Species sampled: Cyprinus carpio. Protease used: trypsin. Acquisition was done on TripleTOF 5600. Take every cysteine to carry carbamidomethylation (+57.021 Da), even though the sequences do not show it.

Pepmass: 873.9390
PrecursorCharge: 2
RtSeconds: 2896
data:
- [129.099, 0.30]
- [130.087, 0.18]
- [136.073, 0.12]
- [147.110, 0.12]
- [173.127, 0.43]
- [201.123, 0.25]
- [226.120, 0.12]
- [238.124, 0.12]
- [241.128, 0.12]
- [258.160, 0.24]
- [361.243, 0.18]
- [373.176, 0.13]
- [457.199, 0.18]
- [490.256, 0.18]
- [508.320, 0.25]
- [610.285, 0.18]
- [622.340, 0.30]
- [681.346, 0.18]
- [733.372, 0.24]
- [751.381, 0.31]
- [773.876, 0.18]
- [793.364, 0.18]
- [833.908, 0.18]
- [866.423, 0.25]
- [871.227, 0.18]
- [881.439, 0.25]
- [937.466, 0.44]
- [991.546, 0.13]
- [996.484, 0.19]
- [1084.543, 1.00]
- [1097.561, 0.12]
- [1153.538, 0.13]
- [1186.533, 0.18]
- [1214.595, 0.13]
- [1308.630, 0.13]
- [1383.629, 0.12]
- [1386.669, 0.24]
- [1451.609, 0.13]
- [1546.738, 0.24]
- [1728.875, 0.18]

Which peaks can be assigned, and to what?
y3+ 361.24 | y4+ 508.32 | y7+ 866.42 | y8+ 937.47 | y9+ 1084.54 | y13+ 1546.74 | y13++ 773.88 | b2+ 201.12 | b8+ 881.44 | b9+ 996.48 | y1-NH3+ 130.09 | a2+ 173.13 | imm. Y 136.07

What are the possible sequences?
* SIYGNKFADENFTLK (prob. 99%)

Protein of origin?
Peptidyl-prolyl cis-trans isomerase (A0A8C2BQ74), residues 77 to 91; number of other genes with the same peptide: 3.

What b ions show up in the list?
b2, b8 and b9.

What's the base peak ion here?
The m/z 1084.543 peak is y9+, meaning the last 9 residues (FADENFTLK), charge 1+.

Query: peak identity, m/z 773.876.
Peak m/z 773.876 -> y13++: the last 13 residues (YGNKFADENFTLK), charge 2+.